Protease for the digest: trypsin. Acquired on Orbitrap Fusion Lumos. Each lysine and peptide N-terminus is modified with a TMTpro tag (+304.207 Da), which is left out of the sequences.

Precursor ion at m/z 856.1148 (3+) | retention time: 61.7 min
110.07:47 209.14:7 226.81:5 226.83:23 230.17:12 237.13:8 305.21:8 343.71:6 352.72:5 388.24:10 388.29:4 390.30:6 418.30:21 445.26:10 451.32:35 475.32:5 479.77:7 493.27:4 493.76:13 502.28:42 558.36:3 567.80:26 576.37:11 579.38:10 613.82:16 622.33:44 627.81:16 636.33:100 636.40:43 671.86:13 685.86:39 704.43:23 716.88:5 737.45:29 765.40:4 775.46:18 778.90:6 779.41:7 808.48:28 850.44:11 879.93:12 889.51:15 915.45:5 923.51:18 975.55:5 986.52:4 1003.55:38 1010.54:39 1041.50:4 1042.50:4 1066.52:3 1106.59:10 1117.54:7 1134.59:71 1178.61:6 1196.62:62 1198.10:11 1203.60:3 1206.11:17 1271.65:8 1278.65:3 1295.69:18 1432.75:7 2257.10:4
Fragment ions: imm H 110.07, internal-HV-CO 209.14, internal-HV 237.13, intact tag 305.21, a1+ 390.30, b1+ 418.30, y1+ 451.32, b2+ 475.32, b3-H2O+ 558.36, b3+ 576.37, y2+ 579.38, b9-NH3++ 627.81, b9++ 636.33, y3+ 636.40, b10++ 685.86, b4+ 704.43, y10++ 716.88, y4+ 737.45, b5+ 775.46, b11++ 778.90, b11++ 13C 779.41, y5+ 808.48, p-NH3+++ 850.44, b13++ 879.93, b6+ 889.51, b14++ 915.45, y6+ 923.51, a7+ 975.55, b7-NH3+ 986.52, b7+ 1003.55, y7+ 1010.54, y17-NH3++ 1066.52, a8+ 1106.59, b8+ 1134.59, y8-H2O+ 1178.61, y8+ 1196.62, b9+ 1271.65, y9+ 1295.69, y10+ 1432.75
Putative peptide: LGTQANNMHVWSDATGQK 0.99
Mods: only the fixed ones
Precursor error: -1.1 ppm
Neutral mass: 2565.323 Da
Order taken from the database: none